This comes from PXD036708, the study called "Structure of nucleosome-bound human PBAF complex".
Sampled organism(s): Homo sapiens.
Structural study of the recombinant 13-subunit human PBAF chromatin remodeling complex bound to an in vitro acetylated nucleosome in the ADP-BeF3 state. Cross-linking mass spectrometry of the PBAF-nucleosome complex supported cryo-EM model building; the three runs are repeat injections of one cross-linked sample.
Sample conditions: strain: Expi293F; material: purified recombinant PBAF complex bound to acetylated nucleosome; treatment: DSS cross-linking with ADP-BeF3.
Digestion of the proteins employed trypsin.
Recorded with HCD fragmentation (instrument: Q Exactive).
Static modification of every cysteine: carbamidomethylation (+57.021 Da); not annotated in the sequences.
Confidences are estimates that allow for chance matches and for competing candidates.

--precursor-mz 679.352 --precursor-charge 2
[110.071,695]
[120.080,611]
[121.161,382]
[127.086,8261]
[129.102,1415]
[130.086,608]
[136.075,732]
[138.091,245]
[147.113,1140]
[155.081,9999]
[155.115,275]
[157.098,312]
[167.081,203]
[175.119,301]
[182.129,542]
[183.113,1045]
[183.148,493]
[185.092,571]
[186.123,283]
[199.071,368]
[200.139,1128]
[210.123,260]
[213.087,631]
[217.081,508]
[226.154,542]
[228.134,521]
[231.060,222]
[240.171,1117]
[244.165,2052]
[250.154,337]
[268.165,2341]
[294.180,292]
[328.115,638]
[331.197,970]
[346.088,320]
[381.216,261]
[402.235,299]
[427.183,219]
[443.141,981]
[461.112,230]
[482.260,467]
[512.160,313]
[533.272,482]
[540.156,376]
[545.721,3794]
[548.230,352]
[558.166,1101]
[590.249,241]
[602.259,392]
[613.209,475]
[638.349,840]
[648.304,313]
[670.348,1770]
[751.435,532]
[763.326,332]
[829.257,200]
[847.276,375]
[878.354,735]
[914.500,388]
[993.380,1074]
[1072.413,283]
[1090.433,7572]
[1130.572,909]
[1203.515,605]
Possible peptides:
1) QVSEYLGVTSFK (0.98)
Modifications: none | Monoisotopic mass: 1356.6925 Da | Share of listed intensity explained: 19% | From protein: PHD finger protein 10 (PHF10, Q8WUB8) | Residues: 93-104 | Cleavage: one end was not made by the enzyme | Order not shown by the fragments: Q1-V2, S3-E4, G7-V8
Matched peaks: imm(F) (120.08); y1-H2O (129.10); y1-NH3 (130.09); imm(Y) (136.08); y1 (147.11); a2 (200.14); b2-H2O (210.12); b2 (228.13); y2 (294.18); y3 (381.22); b4-NH3 (427.18); y4 (482.26); b5-NH3 (590.25); y6 (638.35); p-H2O++ (670.35); y7 (751.44); y8 (914.50); y10 (1130.57)